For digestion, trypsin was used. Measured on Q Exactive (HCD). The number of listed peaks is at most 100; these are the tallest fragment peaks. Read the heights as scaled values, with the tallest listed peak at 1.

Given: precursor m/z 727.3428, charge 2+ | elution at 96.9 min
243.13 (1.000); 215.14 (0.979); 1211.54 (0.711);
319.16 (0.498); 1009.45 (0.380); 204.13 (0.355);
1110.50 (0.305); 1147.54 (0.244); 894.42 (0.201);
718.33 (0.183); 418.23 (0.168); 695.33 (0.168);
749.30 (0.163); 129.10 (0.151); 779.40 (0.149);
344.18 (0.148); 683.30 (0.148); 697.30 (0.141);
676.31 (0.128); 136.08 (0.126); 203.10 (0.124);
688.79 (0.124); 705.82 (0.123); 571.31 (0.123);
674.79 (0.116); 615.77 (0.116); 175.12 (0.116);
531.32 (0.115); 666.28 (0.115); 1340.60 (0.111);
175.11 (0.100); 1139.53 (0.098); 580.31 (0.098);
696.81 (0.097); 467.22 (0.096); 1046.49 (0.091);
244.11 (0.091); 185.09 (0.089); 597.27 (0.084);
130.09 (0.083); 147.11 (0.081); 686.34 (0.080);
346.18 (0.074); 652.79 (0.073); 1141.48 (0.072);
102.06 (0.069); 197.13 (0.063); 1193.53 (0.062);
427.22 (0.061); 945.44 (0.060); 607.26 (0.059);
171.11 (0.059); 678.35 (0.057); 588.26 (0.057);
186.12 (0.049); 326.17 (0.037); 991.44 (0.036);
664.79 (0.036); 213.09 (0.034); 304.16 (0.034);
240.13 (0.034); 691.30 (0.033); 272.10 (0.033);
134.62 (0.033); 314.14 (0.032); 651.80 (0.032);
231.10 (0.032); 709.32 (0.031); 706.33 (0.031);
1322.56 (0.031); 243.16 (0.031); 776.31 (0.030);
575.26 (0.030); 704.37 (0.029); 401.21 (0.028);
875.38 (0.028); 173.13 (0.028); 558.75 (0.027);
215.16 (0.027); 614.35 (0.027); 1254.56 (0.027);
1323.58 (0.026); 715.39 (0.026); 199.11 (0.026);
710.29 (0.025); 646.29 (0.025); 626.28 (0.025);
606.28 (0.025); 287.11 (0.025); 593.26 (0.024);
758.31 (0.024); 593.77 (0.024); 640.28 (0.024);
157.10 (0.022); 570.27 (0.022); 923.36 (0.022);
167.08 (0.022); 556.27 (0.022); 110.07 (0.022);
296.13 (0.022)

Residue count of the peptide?
The peptide has 13 residues.

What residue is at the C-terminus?
Lysine [K].

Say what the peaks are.
  147.11 y1
  204.13 y2
  319.16 y3
  418.23 y4
  531.32 y5
  678.35 y6
  779.40 y7
  894.42 y8
  1009.45 y9
  1110.50 y10
  1211.54 y11
  606.28 y11^2
  243.13 b2
  344.18 b3
  923.36 b8
  129.10 y1-H2O
  130.09 y1-NH3
  186.12 y2-H2O
  614.35 y6-CH4SO
  715.39 y7-CH4SO
  945.44 y9-CH4SO
  991.44 y9-H2O
  1046.49 y10-CH4SO
  1147.54 y11-CH4SO
  1193.53 y11-H2O
  597.27 y11-H2O^2
  326.17 b3-H2O
  427.22 b4-H2O
  215.14 a2
  718.33 p-H2O^2
  175.11 int. TT-CO
  185.09 int. TT-H2O
  203.10 int. TT
  213.09 int. ET-H2O
  231.10 int. ET
  102.06 imm. E

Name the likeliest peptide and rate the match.
  IETTDDTM(+15.99)LVN(+0.98)GK | 99%

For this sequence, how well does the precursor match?
Compared with the calculated m/z (727.3400), the error amounts to +3.9 ppm.

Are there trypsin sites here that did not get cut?
No missed sites.

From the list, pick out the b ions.
b2, b3 and b8.